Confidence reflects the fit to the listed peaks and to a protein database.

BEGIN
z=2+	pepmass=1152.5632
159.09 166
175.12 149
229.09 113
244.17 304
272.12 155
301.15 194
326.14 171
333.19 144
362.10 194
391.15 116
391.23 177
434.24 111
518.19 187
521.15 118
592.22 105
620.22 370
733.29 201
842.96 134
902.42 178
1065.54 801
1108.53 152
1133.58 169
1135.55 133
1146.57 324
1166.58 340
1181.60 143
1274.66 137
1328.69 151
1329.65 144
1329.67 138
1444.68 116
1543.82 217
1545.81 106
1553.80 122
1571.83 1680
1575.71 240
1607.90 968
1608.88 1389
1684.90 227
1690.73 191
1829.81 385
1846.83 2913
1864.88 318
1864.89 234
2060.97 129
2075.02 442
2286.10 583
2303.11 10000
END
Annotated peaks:
1571.83,y14
2075.02,y18
620.22,b6
1146.57,y10
244.17,y2
1684.90,y15
733.29,b7
391.23,y3
1274.66,y11
842.96,y15²⁺
2060.97,b19
1553.80,y14-H2O
521.15,b5
592.22,a6
Assignment: GGDC[+57.0215]MVIPSIKPEEEGTIFPK [strong, 90%]
Formula: C101H162N24O33S2
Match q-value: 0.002
Protein: Thioredoxin domain-containing protein (NEMVEDRAFT_v1g234225, A7RMT9)
Location: 183-203
Organism: Nematostella vectensis
Precursor neutral mass: 2303.112 Da
Order not shown by the fragments: G1-D3, C4-M5, P8-I10, P12-I18, P20-K21

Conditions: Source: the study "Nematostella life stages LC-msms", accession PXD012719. The biological material was derived from Nematostella vectensis. Peptides were generated by digestion with trypsin. MS/MS acquired on Q Exactive. Fragment peaks have been charge-reduced to 1+ wherever their charge could be determined.